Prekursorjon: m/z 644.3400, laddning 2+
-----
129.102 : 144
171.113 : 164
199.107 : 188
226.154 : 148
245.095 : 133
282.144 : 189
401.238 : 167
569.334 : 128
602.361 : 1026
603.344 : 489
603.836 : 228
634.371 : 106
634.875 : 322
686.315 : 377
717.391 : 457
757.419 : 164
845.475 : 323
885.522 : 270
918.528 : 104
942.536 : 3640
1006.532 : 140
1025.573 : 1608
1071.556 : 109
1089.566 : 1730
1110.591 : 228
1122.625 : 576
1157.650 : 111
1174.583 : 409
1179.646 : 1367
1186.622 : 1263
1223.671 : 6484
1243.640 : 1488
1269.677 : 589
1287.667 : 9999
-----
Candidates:
* TPM[Oxidation]PKDVRQSL, probability 0.99
Mods: oxidation on M3
Theoretical neutral mass: 1286.6653 Da
Intensity explained: 62%
From protein: Protein diaphanous homolog 3 (DIAPH3, Q9NSV4)
Organism: Homo sapiens
Fragment assignments: a2 = 171.113; b2 = 199.107; b3-CH4SO = 282.144; y5 = 602.361; b6 = 686.315; y6 = 717.391; y7 = 845.475; y8 = 942.536; y9-CH4SO = 1025.573; y9-H2O = 1071.556; y9 = 1089.566; y10-CH4SO = 1122.625; y10 = 1186.622; precursor = 1287.667

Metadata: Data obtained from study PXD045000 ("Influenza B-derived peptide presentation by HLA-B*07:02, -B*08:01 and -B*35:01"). Species sampled: Homo sapiens. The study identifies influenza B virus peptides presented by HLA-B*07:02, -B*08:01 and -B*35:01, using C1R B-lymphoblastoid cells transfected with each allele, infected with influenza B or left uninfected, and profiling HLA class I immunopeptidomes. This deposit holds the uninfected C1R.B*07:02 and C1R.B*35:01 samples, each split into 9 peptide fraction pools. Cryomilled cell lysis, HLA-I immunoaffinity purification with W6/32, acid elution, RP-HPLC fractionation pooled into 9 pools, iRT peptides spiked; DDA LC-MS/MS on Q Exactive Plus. Experimental condition: strain: C1R.B*07:02; material: B-lymphoblastoid cells; genotype: transfected with HLA-B*07:02; treatment: uninfected; extract: HLA class I peptides immunopurified with W6/32 antibody; fraction: pool 2. The peptides were not produced by a protease digestion step.